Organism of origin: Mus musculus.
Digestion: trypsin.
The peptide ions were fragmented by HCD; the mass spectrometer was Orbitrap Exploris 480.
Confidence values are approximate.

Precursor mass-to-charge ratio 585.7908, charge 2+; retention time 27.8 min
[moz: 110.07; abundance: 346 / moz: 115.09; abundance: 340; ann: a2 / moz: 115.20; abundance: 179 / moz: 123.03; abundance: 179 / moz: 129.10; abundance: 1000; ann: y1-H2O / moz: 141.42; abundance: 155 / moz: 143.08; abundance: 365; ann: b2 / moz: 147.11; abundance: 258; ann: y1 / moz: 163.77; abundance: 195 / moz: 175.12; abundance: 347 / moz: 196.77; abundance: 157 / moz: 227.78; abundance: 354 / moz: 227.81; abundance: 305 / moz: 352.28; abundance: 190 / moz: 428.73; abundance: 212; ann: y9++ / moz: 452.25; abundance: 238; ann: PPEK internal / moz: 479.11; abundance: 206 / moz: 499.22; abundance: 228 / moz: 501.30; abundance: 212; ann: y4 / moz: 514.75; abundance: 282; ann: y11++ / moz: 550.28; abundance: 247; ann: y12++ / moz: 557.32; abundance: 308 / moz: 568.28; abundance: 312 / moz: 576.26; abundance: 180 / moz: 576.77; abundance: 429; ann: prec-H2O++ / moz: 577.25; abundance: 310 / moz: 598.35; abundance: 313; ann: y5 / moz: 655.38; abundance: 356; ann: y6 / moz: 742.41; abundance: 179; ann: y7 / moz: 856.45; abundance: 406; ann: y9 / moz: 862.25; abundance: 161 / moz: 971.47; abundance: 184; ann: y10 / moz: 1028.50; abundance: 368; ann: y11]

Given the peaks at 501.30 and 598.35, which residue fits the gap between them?
The observed gap, 97.05, agrees with the residue mass of proline (P), 97.05.

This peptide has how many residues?
Number of residues: 13.

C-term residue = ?
Lysine (K).

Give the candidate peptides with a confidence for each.
AAGDGGSGPPEKK
Probability: 99%